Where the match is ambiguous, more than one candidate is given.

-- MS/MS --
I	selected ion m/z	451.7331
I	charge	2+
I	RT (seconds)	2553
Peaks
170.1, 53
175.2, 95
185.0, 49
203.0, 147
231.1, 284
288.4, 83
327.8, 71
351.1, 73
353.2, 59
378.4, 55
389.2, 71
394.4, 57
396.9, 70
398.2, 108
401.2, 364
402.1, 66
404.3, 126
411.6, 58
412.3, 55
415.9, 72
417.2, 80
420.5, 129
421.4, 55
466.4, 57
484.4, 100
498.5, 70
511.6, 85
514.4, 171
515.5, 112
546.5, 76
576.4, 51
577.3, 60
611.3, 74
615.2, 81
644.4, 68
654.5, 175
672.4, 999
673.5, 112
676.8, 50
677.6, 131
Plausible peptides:
- TEGTLPER | 99%
Calculated mass: 901.4505 Da; Bonds covered: 5 of 7; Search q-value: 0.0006; Organism: Bos taurus; Measured neutral mass: 901.452 Da
Annotated peaks:
- y1, 175.2
- y3, 401.2
- y4, 514.4
- y5, 615.2
- y6, 672.4
- b2, 231.1
- b4, 389.2
- a2, 203.0
- y3 iso1, 402.1
- y6 iso1, 673.5

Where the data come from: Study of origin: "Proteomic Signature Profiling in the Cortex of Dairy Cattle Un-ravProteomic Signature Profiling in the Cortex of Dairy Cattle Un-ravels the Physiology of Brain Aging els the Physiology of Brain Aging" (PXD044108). The sample analysed here came from Bos taurus. SDS lysis, sonication, trypsin digestion on S-Trap filters; nanoUPLC C18 column, 201 min gradient, LTQ Orbitrap XL, DDA with CID top 10; label-free quantification. Sample conditions: material: brain cortex; health: healthy; treatment: adult (7-12 years). Digested with trypsin. Fragmentation method: CID. Expect fragment mass errors of up to 0.5 m/z.